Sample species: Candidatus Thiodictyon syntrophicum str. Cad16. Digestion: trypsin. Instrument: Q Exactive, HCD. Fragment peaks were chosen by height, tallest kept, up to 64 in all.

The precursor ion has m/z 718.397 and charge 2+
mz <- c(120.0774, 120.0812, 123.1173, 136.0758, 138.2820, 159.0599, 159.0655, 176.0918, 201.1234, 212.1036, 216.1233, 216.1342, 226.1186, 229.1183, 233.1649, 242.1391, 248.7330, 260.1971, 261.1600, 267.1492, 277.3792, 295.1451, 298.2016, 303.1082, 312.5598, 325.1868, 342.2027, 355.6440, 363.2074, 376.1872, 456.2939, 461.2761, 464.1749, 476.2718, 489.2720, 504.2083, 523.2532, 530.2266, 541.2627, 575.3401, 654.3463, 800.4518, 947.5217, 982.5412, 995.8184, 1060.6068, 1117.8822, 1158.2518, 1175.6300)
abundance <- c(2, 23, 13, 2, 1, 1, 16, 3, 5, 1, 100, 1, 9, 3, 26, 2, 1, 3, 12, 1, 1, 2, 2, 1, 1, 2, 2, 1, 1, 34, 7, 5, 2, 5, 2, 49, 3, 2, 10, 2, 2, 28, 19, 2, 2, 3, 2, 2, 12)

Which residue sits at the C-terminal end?
K, lysine.

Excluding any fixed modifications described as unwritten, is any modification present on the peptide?
No, there is none to report.

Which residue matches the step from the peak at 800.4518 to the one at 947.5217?
Peak-to-peak difference 147.0699; matches phenylalanine (F), residue mass 147.0684.

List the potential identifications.
1) FLDIFPQVTDIK, 0.99

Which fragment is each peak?
y2 = 260.20, y4 = 476.27, y5 = 575.34, y7 = 800.45, y8 = 947.52, y9 = 1060.61, y10 = 1175.63, b2 = 261.16, b3 = 376.19, b4 = 489.27, a2 = 233.16, a4 = 461.28, int PQV = 325.19, int LDI = 342.20, int PQVTD = 541.26, int PQVTDI = 654.35, F immonium = 120.08